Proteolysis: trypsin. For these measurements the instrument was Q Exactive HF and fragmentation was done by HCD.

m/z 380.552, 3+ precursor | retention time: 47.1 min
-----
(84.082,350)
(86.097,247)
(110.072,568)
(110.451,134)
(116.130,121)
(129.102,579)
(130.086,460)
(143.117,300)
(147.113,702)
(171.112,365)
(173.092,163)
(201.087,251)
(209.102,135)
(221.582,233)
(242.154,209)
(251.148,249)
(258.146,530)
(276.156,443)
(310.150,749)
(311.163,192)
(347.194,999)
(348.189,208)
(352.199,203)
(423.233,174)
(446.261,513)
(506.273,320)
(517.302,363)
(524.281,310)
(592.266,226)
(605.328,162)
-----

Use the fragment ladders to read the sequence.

With a charge of 3+, the precursor at m/z 380.552 amounts to 1138.634 Da as a neutral molecule.

y ladder, starting at 19.018 for water plus a proton, read from the C-terminus:
y1 147.113: +128.095 = K
y2 276.156: +129.043 = E
y3 347.194: +71.038 = A
y4 446.261: +99.067 = V
y5 517.302: +71.041 = A
From the last y ion up to MH+: 622.34 = a gap of unknown composition

The b-ion series, read from the N-terminus, with a start of 1.007 (one proton):
b2 173.092: +172.085 = tentatively A + T, order unknown
b3 310.150: +137.058 = H
b4 423.233: +113.083 = L/I
b5 524.281: +101.048 = T

The complement of y 517.302 lies 99.07 from b 524.281: V

These singly charged ions give only part of the sequence: <172.085>HLTVAVAEK. L stands for leucine or isoleucine, which have the same mass.

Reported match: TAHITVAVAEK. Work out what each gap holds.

172.085 Da is TA, whose residues add up to 172.085.
Total: 1138.635 Da calculated, 1138.634 Da from the precursor.

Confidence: 0.99
Peak annotations:
- y1, 147.113
- y2, 276.156
- y3, 347.194
- y4, 446.261
- y5, 517.302
- b2, 173.092
- b3, 310.150
- b4, 423.233
- b5, 524.281
- y1-H2O, 129.102
- y1-NH3, 130.086
- y2-H2O, 258.146
- b5-H2O, 506.273
- int. VA-CO, 143.117
- int. VA, 171.112
- int. AE, 201.087
- int. AH, 209.102
- int. HIT, 352.199
- Imm-K-NH3, 84.082
- Imm-L/I, 86.097
- Imm-H, 110.072